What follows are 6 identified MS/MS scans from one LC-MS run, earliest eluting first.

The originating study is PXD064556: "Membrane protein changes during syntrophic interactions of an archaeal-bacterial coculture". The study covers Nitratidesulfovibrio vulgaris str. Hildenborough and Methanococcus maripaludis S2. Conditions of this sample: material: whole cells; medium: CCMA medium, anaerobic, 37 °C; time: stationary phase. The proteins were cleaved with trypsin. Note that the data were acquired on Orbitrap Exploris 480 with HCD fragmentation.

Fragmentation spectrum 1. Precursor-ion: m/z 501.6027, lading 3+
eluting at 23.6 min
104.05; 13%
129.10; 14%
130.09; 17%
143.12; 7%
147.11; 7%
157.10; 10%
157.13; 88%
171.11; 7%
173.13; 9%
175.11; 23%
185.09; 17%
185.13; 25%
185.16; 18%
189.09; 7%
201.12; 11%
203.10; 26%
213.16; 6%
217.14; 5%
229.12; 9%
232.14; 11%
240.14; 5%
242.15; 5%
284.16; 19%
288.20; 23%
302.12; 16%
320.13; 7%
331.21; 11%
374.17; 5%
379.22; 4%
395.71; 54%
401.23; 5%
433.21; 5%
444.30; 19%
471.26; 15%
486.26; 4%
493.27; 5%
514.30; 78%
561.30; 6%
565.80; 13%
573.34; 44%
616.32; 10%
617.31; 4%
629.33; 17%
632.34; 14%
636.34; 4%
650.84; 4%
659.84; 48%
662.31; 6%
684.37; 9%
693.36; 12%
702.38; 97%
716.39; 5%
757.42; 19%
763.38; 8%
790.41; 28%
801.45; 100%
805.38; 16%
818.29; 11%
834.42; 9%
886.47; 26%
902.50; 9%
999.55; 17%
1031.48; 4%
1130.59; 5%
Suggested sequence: ALSTMLEKDPEIR
Est. probability: 0.99
Precursor error: +3.5 ppm; Cleavages seen: 10 of 12; Precursor neutral mass: 1501.786 Da
Ion assignments:
104.05; 13% [Imm-M]
129.10; 14% [n/a]
130.09; 17% [n/a]
143.12; 7% [n/a]
147.11; 7% [n/a]
157.10; 10% [n/a]
157.13; 88% [a2]
171.11; 7% [n/a]
173.13; 9% [n/a]
175.11; 23% [n/a]
185.09; 17% [n/a]
185.13; 25% [b2]
185.16; 18% [n/a]
189.09; 7% [n/a]
201.12; 11% [n/a]
203.10; 26% [n/a]
213.16; 6% [n/a]
217.14; 5% [n/a]
229.12; 9% [n/a]
232.14; 11% [n/a]
240.14; 5% [n/a]
242.15; 5% [n/a]
284.16; 19% [n/a]
288.20; 23% [y2]
302.12; 16% [internal STM-H2O]
320.13; 7% [internal STM]
331.21; 11% [n/a]
374.17; 5% [n/a]
379.22; 4% [y6²⁺]
395.71; 54% [n/a]
401.23; 5% [n/a]
433.21; 5% [internal LSTM]
444.30; 19% [n/a]
471.26; 15% [n/a]
486.26; 4% [internal LEKD]
493.27; 5% [n/a]
514.30; 78% [y4]
561.30; 6% [n/a]
565.80; 13% [y9²⁺]
573.34; 44% [n/a]
616.32; 10% [y10²⁺]
617.31; 4% [n/a]
629.33; 17% [y5]
632.34; 14% [n/a]
636.34; 4% [n/a]
650.84; 4% [y11-H2O²⁺]
659.84; 48% [y11²⁺]
662.31; 6% [n/a]
684.37; 9% [n/a]
693.36; 12% [n/a]
702.38; 97% [n/a]
716.39; 5% [y12²⁺]
757.42; 19% [y6]
763.38; 8% [n/a]
790.41; 28% [n/a]
801.45; 100% [n/a]
805.38; 16% [n/a]
818.29; 11% [n/a]
834.42; 9% [n/a]
886.47; 26% [y7]
902.50; 9% [n/a]
999.55; 17% [y8]
1031.48; 4% [n/a]
1130.59; 5% [y9]
Likely co-fragmented peptide: TTVEELVGR (2+, m/z 502.28): b2 203.10, y2 232.14, y3 331.21, y4 444.30, y5 573.34, y6 702.38, y7 801.45, y8 902.50

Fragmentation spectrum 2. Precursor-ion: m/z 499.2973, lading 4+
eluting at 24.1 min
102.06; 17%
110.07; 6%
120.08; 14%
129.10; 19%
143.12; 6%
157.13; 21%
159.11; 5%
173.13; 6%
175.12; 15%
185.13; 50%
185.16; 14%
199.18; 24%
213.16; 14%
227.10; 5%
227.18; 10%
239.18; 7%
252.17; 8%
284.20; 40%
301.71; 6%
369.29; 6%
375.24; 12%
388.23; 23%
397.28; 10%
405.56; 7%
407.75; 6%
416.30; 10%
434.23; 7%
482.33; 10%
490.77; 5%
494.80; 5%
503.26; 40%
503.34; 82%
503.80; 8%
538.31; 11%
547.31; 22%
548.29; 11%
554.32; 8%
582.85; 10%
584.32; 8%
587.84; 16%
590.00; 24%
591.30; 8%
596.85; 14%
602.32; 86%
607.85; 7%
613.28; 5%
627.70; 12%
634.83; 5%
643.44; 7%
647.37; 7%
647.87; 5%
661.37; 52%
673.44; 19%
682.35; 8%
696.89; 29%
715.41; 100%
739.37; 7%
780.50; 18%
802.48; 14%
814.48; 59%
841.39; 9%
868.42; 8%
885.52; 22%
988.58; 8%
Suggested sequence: LLFLRHPESVEAVSLRK
Est. probability: 0.99
Precursor error: +6.4 ppm; Cleavages seen: 11 of 16; Precursor neutral mass: 1993.160 Da
Ion assignments:
102.06; 17% [Imm-E]
110.07; 6% [Imm-H]
120.08; 14% [Imm-F]
129.10; 19% [y1-H2O]
143.12; 6% [n/a]
157.13; 21% [n/a]
159.11; 5% [n/a]
173.13; 6% [n/a]
175.12; 15% [n/a]
185.13; 50% [n/a]
185.16; 14% [n/a]
199.18; 24% [a2]
213.16; 14% [n/a]
227.10; 5% [n/a]
227.18; 10% [b2]
239.18; 7% [n/a]
252.17; 8% [y4²⁺]
284.20; 40% [n/a]
301.71; 6% [y5²⁺]
369.29; 6% [n/a]
375.24; 12% [n/a]
388.23; 23% [n/a]
397.28; 10% [n/a]
405.56; 7% [y11³⁺]
407.75; 6% [n/a]
416.30; 10% [y3]
434.23; 7% [n/a]
482.33; 10% [n/a]
490.77; 5% [n/a]
494.80; 5% [y9²⁺]
503.26; 40% [n/a]
503.34; 82% [y4]
503.80; 8% [b8²⁺]
538.31; 11% [b9-H2O²⁺]
547.31; 22% [b9²⁺]
548.29; 11% [n/a]
554.32; 8% [internal FLRH]
582.85; 10% [n/a]
584.32; 8% [n/a]
587.84; 16% [b10-H2O²⁺]
590.00; 24% [y15³⁺]
591.30; 8% [n/a]
596.85; 14% [b10²⁺]
602.32; 86% [n/a]
607.85; 7% [y11²⁺]
613.28; 5% [internal PESVEA]
627.70; 12% [y16³⁺]
634.83; 5% [n/a]
643.44; 7% [b5]
647.37; 7% [n/a]
647.87; 5% [n/a]
661.37; 52% [b11²⁺]
673.44; 19% [y6]
682.35; 8% [n/a]
696.89; 29% [b12²⁺]
715.41; 100% [n/a]
739.37; 7% [n/a]
780.50; 18% [b6]
802.48; 14% [y7]
814.48; 59% [n/a]
841.39; 9% [n/a]
868.42; 8% [n/a]
885.52; 22% [n/a]
988.58; 8% [y9]
Likely co-fragmented peptide: LAVLVDGGVR (2+, m/z 499.81): y1 175.12, b2 185.13, b3 284.20, y4 388.23, b4 397.28, y5 503.26, y7 715.41, y8 814.48, y9 885.52

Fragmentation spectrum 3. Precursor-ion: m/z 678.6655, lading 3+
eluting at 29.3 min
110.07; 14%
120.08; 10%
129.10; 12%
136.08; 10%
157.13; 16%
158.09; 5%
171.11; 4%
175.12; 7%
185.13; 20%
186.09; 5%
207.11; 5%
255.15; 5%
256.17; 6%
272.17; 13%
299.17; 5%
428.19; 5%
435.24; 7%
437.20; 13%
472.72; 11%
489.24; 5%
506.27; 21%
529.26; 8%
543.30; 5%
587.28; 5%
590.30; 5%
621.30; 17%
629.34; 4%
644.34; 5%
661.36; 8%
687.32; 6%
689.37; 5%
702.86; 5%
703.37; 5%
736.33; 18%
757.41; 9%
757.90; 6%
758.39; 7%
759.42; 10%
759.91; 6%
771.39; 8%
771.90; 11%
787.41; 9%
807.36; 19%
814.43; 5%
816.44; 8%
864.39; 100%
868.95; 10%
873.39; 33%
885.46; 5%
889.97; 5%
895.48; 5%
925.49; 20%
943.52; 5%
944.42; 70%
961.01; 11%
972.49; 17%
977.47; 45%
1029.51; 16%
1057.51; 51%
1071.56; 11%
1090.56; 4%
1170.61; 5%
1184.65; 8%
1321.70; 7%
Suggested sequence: ARWDGTADAIIGADDAYPR
Est. probability: 0.99
Precursor error: +7.1 ppm; Cleavages seen: 13 of 18; Precursor neutral mass: 2032.975 Da
Ion assignments:
110.07; 14% [n/a]
120.08; 10% [n/a]
129.10; 12% [n/a]
136.08; 10% [Imm-Y]
157.13; 16% [internal AI-CO]
158.09; 5% [y1-NH3]
171.11; 4% [internal IG]
175.12; 7% [y1]
185.13; 20% [internal AI]
186.09; 5% [n/a]
207.11; 5% [n/a]
255.15; 5% [y2-NH3]
256.17; 6% [n/a]
272.17; 13% [y2]
299.17; 5% [n/a]
428.19; 5% [b8-H2O²⁺]
435.24; 7% [y3]
437.20; 13% [b8²⁺]
472.72; 11% [b9²⁺]
489.24; 5% [y9²⁺]
506.27; 21% [y4]
529.26; 8% [b4]
543.30; 5% [n/a]
587.28; 5% [n/a]
590.30; 5% [n/a]
621.30; 17% [y5]
629.34; 4% [n/a]
644.34; 5% [n/a]
661.36; 8% [n/a]
687.32; 6% [b6]
689.37; 5% [n/a]
702.86; 5% [n/a]
703.37; 5% [n/a]
736.33; 18% [y6]
757.41; 9% [n/a]
757.90; 6% [n/a]
758.39; 7% [n/a]
759.42; 10% [n/a]
759.91; 6% [n/a]
771.39; 8% [n/a]
771.90; 11% [n/a]
787.41; 9% [n/a]
807.36; 19% [y7]
814.43; 5% [n/a]
816.44; 8% [n/a]
864.39; 100% [y8]
868.95; 10% [n/a]
873.39; 33% [b8]
885.46; 5% [n/a]
889.97; 5% [n/a]
895.48; 5% [n/a]
925.49; 20% [n/a]
943.52; 5% [n/a]
944.42; 70% [b9]
961.01; 11% [n/a]
972.49; 17% [n/a]
977.47; 45% [y9]
1029.51; 16% [a10]
1057.51; 51% [b10]
1071.56; 11% [n/a]
1090.56; 4% [y10]
1170.61; 5% [n/a]
1184.65; 8% [n/a]
1321.70; 7% [n/a]

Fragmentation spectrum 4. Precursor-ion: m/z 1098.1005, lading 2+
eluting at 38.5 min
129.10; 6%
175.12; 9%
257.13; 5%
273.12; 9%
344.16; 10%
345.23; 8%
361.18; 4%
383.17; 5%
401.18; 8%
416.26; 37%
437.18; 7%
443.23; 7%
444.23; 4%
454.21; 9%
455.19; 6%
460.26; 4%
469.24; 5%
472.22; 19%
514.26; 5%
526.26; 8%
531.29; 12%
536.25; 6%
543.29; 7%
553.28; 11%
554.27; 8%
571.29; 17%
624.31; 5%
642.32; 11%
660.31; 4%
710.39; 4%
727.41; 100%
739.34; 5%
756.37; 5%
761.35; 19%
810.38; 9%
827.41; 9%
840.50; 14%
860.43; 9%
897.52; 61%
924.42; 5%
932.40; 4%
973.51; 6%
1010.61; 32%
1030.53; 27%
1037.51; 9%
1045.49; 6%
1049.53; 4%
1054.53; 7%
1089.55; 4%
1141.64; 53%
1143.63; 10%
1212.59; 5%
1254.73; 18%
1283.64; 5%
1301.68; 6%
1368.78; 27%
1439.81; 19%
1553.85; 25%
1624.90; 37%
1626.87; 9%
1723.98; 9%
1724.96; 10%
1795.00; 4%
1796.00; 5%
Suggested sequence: GASGQAVANANIMLGLPVDAGLR
Est. probability: 0.90
Precursor error: +15.3 ppm; Cleavages seen: 17 of 22; Precursor neutral mass: 2194.186 Da
Ion assignments:
129.10; 6% [n/a]
175.12; 9% [y1]
257.13; 5% [internal GQA]
273.12; 9% [b4]
344.16; 10% [internal ASGQ]
345.23; 8% [y3]
361.18; 4% [n/a]
383.17; 5% [b5-H2O]
401.18; 8% [b5]
416.26; 37% [y4]
437.18; 7% [n/a]
443.23; 7% [n/a]
444.23; 4% [a6]
454.21; 9% [b6-H2O]
455.19; 6% [b6-NH3]
460.26; 4% [n/a]
469.24; 5% [n/a]
472.22; 19% [b6]
514.26; 5% [y5-NH3]
526.26; 8% [n/a]
531.29; 12% [y5]
536.25; 6% [n/a]
543.29; 7% [n/a]
553.28; 11% [b7-H2O]
554.27; 8% [b7-NH3]
571.29; 17% [b7]
624.31; 5% [b8-H2O]
642.32; 11% [b8]
660.31; 4% [n/a]
710.39; 4% [y7-NH3]
727.41; 100% [y7]
739.34; 5% [b9-NH3]
756.37; 5% [b9]
761.35; 19% [n/a]
810.38; 9% [b10-NH3]
827.41; 9% [b10]
840.50; 14% [y8]
860.43; 9% [n/a]
897.52; 61% [y9]
924.42; 5% [b11-NH3]
932.40; 4% [n/a]
973.51; 6% [n/a]
1010.61; 32% [y10]
1030.53; 27% [n/a]
1037.51; 9% [b12-NH3]
1045.49; 6% [n/a]
1049.53; 4% [n/a]
1054.53; 7% [b12]
1089.55; 4% [n/a]
1141.64; 53% [y11]
1143.63; 10% [n/a]
1212.59; 5% [n/a]
1254.73; 18% [y12]
1283.64; 5% [n/a]
1301.68; 6% [n/a]
1368.78; 27% [y13]
1439.81; 19% [y14]
1553.85; 25% [y15]
1624.90; 37% [y16]
1626.87; 9% [n/a]
1723.98; 9% [y17]
1724.96; 10% [n/a]
1795.00; 4% [y18]
1796.00; 5% [y18+i]
Likely co-fragmented peptide: THFATADMGISGANFAVAETGTIGLVTNEGNAR (3+, m/z 1098.53): y6 660.31, y7 761.35, y8 860.43, b9 932.40, y9 973.51, y10 1030.53, b10 1045.49, y13 1301.68

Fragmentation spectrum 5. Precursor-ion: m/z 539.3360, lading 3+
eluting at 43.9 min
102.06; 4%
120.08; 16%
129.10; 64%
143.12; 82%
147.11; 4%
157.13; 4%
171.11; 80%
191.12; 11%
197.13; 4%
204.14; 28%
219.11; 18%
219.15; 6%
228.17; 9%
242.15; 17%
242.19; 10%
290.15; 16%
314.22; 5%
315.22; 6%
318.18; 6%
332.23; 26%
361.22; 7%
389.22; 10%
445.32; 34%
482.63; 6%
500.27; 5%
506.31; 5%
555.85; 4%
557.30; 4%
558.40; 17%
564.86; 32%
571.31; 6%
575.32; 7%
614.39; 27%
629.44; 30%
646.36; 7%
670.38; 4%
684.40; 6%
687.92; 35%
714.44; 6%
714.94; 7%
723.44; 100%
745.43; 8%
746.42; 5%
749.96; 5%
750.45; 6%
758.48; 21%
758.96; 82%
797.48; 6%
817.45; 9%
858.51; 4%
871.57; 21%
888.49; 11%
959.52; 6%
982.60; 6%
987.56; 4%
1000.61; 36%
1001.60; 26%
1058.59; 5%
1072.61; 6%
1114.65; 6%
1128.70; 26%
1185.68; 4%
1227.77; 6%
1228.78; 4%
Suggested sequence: VAAFVKELEAILKGK
Est. probability: 0.99
Precursor error: +9.5 ppm; Cleavages seen: 14 of 14; Precursor neutral mass: 1614.986 Da
Ion assignments:
102.06; 4% [Imm-E]
120.08; 16% [Imm-F]
129.10; 64% [y1-H2O]
143.12; 82% [a2]
147.11; 4% [y1]
157.13; 4% [n/a]
171.11; 80% [b2]
191.12; 11% [internal AF-CO]
197.13; 4% [n/a]
204.14; 28% [y2]
219.11; 18% [internal AF]
219.15; 6% [n/a]
228.17; 9% [internal VK]
242.15; 17% [b3]
242.19; 10% [internal LK]
290.15; 16% [internal AAF]
314.22; 5% [y3-H2O]
315.22; 6% [y6²⁺]
318.18; 6% [internal AFV]
332.23; 26% [y3]
361.22; 7% [a4]
389.22; 10% [b4]
445.32; 34% [y4]
482.63; 6% [y13³⁺]
500.27; 5% [internal KELE]
506.31; 5% [y14³⁺]
555.85; 4% [y10-H2O²⁺]
557.30; 4% [n/a]
558.40; 17% [y5]
564.86; 32% [y10²⁺]
571.31; 6% [n/a]
575.32; 7% [n/a]
614.39; 27% [y11²⁺]
629.44; 30% [y6]
646.36; 7% [n/a]
670.38; 4% [n/a]
684.40; 6% [n/a]
687.92; 35% [y12²⁺]
714.44; 6% [y13-H2O²⁺]
714.94; 7% [y13-H2O²⁺+i]
723.44; 100% [y13²⁺]
745.43; 8% [b7]
746.42; 5% [n/a]
749.96; 5% [y14-H2O²⁺]
750.45; 6% [y14-NH3²⁺]
758.48; 21% [y7]
758.96; 82% [y14²⁺]
797.48; 6% [n/a]
817.45; 9% [n/a]
858.51; 4% [b8]
871.57; 21% [y8]
888.49; 11% [n/a]
959.52; 6% [n/a]
982.60; 6% [y9-H2O]
987.56; 4% [b9]
1000.61; 36% [y9]
1001.60; 26% [n/a]
1058.59; 5% [b10]
1072.61; 6% [n/a]
1114.65; 6% [n/a]
1128.70; 26% [y10]
1185.68; 4% [n/a]
1227.77; 6% [y11]
1228.78; 4% [n/a]

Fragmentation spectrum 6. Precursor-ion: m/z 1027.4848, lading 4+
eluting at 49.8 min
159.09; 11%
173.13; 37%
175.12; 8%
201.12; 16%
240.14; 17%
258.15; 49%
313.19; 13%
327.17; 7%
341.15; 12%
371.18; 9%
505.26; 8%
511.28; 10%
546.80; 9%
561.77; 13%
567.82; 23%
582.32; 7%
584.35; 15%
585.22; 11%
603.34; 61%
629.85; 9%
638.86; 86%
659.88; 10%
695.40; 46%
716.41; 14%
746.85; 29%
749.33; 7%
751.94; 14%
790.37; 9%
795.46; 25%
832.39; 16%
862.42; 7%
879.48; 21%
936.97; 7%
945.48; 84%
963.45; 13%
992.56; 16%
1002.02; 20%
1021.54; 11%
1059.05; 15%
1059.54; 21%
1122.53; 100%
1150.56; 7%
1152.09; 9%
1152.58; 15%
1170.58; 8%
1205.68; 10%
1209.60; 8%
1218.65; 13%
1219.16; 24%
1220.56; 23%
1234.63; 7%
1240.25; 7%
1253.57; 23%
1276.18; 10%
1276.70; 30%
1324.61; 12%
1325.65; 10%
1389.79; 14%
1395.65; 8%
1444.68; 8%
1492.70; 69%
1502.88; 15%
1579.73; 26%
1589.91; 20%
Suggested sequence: SLGMPNPHEWAPDQEDWNLPENWEEILYNGLKER
Est. probability: 0.90
Precursor error: +4.8 ppm; Cleavages seen: 15 of 33; Precursor neutral mass: 4105.910 Da
Ion assignments:
159.09; 11% [Imm-W]
173.13; 37% [a2]
175.12; 8% [y1]
201.12; 16% [b2]
240.14; 17% [b3-H2O]
258.15; 49% [b3]
313.19; 13% [n/a]
327.17; 7% [n/a]
341.15; 12% [internal PDQ]
371.18; 9% [b4-H2O]
505.26; 8% [n/a]
511.28; 10% [n/a]
546.80; 9% [n/a]
561.77; 13% [n/a]
567.82; 23% [n/a]
582.32; 7% [n/a]
584.35; 15% [y5-H2O]
585.22; 11% [internal PDQED]
603.34; 61% [n/a]
629.85; 9% [n/a]
638.86; 86% [n/a]
659.88; 10% [n/a]
695.40; 46% [n/a]
716.41; 14% [y6]
746.85; 29% [n/a]
749.33; 7% [n/a]
751.94; 14% [n/a]
790.37; 9% [n/a]
795.46; 25% [n/a]
832.39; 16% [n/a]
862.42; 7% [n/a]
879.48; 21% [y7]
936.97; 7% [y15-NH3²⁺]
945.48; 84% [y15²⁺]
963.45; 13% [b9]
992.56; 16% [y8]
1002.02; 20% [y16²⁺]
1021.54; 11% [n/a]
1059.05; 15% [y17²⁺]
1059.54; 21% [n/a]
1122.53; 100% [n/a]
1150.56; 7% [n/a]
1152.09; 9% [y18²⁺]
1152.58; 15% [y18²⁺+i]
1170.58; 8% [n/a]
1205.68; 10% [n/a]
1209.60; 8% [y19²⁺]
1218.65; 13% [n/a]
1219.16; 24% [n/a]
1220.56; 23% [b11]
1234.63; 7% [n/a]
1240.25; 7% [y30³⁺]
1253.57; 23% [n/a]
1276.18; 10% [n/a]
1276.70; 30% [n/a]
1324.61; 12% [n/a]
1325.65; 10% [n/a]
1389.79; 14% [n/a]
1395.65; 8% [y22²⁺]
1444.68; 8% [n/a]
1492.70; 69% [n/a]
1502.88; 15% [n/a]
1579.73; 26% [n/a]
1589.91; 20% [n/a]
Likely co-fragmented peptide: ALAATRPGPADLAALLSPAAMPYLEDMAQR (3+, m/z 1027.88): y4 505.26, y6 749.33, y7 862.42, y9 1122.53, y10 1253.57, b14 1276.70, y11 1324.61, b15 1389.79, y13 1492.70, b16 1502.88, y14 1579.73, b17 1589.91